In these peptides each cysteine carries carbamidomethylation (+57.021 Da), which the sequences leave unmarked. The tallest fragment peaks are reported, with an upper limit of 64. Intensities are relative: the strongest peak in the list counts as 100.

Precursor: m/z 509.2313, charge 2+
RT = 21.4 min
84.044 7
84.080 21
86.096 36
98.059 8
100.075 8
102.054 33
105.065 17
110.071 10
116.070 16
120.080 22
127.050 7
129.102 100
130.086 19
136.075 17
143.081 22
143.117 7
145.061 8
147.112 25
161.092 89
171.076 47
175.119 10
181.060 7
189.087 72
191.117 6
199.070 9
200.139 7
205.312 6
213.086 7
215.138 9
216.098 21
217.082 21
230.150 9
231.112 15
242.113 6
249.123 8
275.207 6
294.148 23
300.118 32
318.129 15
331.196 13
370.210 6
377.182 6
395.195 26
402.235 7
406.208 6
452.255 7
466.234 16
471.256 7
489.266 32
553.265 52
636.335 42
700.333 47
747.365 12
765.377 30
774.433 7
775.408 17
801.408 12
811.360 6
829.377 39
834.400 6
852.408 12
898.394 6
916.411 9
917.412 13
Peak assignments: {"147.11": "y1", "294.15": "y2", "395.20": "y3", "466.23": "y4", "553.27": "y5", "700.33": "y6", "829.38": "y7", "916.41": "y8", "189.09": "b2", "318.13": "b3", "129.10": "y1-H2O", "130.09": "y1-NH3", "230.15": "y2-CH4SO", "331.20": "y3-CH4SO", "377.18": "y3-H2O", "402.24": "y4-CH4SO", "489.27": "y5-CH4SO", "636.34": "y6-CH4SO", "765.38": "y7-CH4SO", "811.36": "y7-H2O", "852.41": "y8-CH4SO", "898.39": "y8-H2O", "171.08": "b2-H2O", "300.12": "b3-H2O", "161.09": "a2", "199.07": "int. SE-H2O", "217.08": "int. SE", "84.04": "E-H2O immonium", "84.08": "K-NH3 immonium", "102.05": "E immonium", "120.08": "F immonium"}
Top hit: TSEFSATM[Oxidation]K [secure]
Modifications: oxidation on M8
Theoretical neutral mass: 1016.4485 Da
Intensity explained: 71%
Bond coverage: 8 of 8
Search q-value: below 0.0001

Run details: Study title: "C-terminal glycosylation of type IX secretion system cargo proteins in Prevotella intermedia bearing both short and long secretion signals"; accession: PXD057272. Source organism: Prevotella intermedia ATCC 25611 = DSM 20706. Sample details: strain: ATCC 25611; medium: brain-heart infusion and tryptic soy broth with hemin, vitamin K and cysteine; time: 24 h growth. Digest: trypsin. Measured on Orbitrap Fusion Lumos.